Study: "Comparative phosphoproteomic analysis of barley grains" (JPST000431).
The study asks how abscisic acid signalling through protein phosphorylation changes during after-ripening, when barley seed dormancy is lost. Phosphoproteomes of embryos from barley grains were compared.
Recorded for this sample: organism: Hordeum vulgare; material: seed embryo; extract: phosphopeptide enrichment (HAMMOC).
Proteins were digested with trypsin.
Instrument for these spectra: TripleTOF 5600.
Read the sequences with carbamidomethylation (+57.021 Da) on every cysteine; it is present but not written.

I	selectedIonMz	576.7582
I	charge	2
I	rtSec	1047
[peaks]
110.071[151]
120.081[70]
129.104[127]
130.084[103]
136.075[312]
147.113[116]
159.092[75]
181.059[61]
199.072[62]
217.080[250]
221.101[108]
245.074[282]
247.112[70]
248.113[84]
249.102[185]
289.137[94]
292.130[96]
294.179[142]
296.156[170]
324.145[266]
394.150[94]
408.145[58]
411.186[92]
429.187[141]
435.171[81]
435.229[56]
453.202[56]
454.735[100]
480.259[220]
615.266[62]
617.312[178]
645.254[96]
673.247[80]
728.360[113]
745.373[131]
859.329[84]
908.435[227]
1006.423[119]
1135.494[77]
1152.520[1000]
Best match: DEYQHWFK
Probability: 99%
Also possible: nothing close
Theoretical neutral mass: 1151.5036 Da
Ion assignments: 110.07 immonium H, 120.08 immonium F, 130.08 y1-NH3, 136.08 immonium Y, 147.11 y1, 159.09 immonium W, 217.08 a2, 245.07 b2, 292.13 int(YQ), 294.18 y2, 324.15 int(HW), 408.15 b3, 429.19 int(YQH), 480.26 y3, 615.27 int(YQHW), 617.31 y4, 645.25 a5, 673.25 b5, 728.36 y5-NH3, 745.37 y5, 859.33 b6, 908.44 y6